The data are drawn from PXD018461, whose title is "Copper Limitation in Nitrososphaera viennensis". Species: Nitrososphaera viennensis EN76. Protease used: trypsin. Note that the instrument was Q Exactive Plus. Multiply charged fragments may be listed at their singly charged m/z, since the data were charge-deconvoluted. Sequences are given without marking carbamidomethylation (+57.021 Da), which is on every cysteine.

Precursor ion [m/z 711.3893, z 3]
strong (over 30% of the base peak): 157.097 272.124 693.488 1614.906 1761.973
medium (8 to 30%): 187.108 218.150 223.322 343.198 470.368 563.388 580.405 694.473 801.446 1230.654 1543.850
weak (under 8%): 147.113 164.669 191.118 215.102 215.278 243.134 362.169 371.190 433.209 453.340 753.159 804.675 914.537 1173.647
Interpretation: GVDVFALSLGQMLALRNEAK
Confidence: firm, 99%
Mods: none; Precursor mass error: +0.1 ppm; Cleavages seen: 11 of 19
Ion assignments: 147.113 is y1, 157.097 is b2, 187.108 is internal VD-CO, 215.102 is internal VD, 218.150 is y2, 272.124 is b3, 343.198 is a4, 362.169 is internal DVF, 371.190 is b4, 433.209 is internal DVFA, 801.446 is y7, 914.537 is y8, 1173.647 is y10, 1230.654 is y11, 1543.850 is y14, 1614.906 is y15, 1761.973 is y16